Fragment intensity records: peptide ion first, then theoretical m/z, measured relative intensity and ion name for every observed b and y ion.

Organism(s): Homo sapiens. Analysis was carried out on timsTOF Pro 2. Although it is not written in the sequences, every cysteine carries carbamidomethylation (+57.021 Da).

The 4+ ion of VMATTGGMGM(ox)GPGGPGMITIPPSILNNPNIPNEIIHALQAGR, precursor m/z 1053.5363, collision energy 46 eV
302.153:34%(b3) 303.178:23%(y3)
504.249:61%(b5) 544.320:3%(y5)
561.270:22%(b6) 615.357:32%(y6)
618.292:27%(b7) 659.865:34%(y12++)
749.332:25%(b8) 752.416:17%(y7)
806.354:22%(b9) 953.389:20%(b10)
992.540:3%(y18++) 1010.410:18%(b11)
1092.598:16%(y20++) 1141.124:28%(y21++)
1164.485:25%(b13) 1189.651:100%(y22++)
1221.506:17%(b14) 1246.193:21%(y23++)
1296.716:21%(y24++) 1318.559:9%(b15)
1353.259:37%(y25++) 1375.580:14%(b16)
1506.621:16%(b17) 1619.705:17%(b18)

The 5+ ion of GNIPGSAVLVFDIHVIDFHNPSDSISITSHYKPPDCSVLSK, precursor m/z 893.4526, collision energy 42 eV
285.156:99%(b3) 347.229:86%(y3)
446.297:60%(y4) 647.329:8%(y11++)
693.360:40%(y6) 696.367:39%(b8)
760.417:36%(b15++) 808.387:68%(y7)
809.898:17%(y14++) 874.473:87%(b17++)
909.956:57%(y16++) 966.498:81%(y17++)
1002.492:100%(y9) 1067.528:55%(y19++)
1111.044:62%(y20++) 1130.587:34%(y10)
1159.570:66%(y21++) 1216.592:61%(y22++)
1430.710:45%(y12)

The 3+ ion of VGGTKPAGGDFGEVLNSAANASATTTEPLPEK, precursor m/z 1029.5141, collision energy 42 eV
315.166:33%(b4) 373.208:50%(y3)
443.261:53%(b5) 486.292:55%(y4)
494.248:58%(b11++) 540.314:35%(b6)
583.345:52%(y5) 587.280:37%(b13++)
611.351:21%(b7) 622.822:47%(y12++)
636.815:50%(b14++) 679.844:18%(y13++)
693.357:30%(b15++) 712.388:47%(y6)
725.394:11%(b9) 750.378:37%(b16++)
750.881:100%(y15++) 793.894:44%(b17++)
794.397:50%(y16++) 813.435:34%(y7)
829.413:33%(b18++) 840.421:24%(b10)
851.418:43%(y17++) 864.931:96%(b19++)
907.960:38%(y18++) 914.483:34%(y8)
921.953:36%(b20++) 957.471:31%(b21++)
957.494:60%(y19++) 987.489:33%(b11)
1000.987:37%(b22++) 1015.531:39%(y9)
1036.506:30%(b23++) 1050.526:15%(y21++)
1086.568:18%(y10) 1087.030:37%(b24++)
1173.553:40%(b13) 1173.600:26%(y11)
1188.077:31%(b26++) 1244.637:59%(y12)
1252.599:37%(b27++) 1272.622:24%(b14)
1357.667:24%(b29++) 1358.680:34%(y13)
1386.688:11%(y28++) 1429.717:15%(y14)
1470.715:18%(b31++) 1499.749:11%(b16)
1500.754:5%(y15) 1657.818:21%(b18)

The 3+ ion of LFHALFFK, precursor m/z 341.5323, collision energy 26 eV
294.181:55%(y2) 381.719:100%(y6++)
441.250:41%(y3) 469.256:36%(b4)
554.334:36%(y4) 625.371:41%(y5)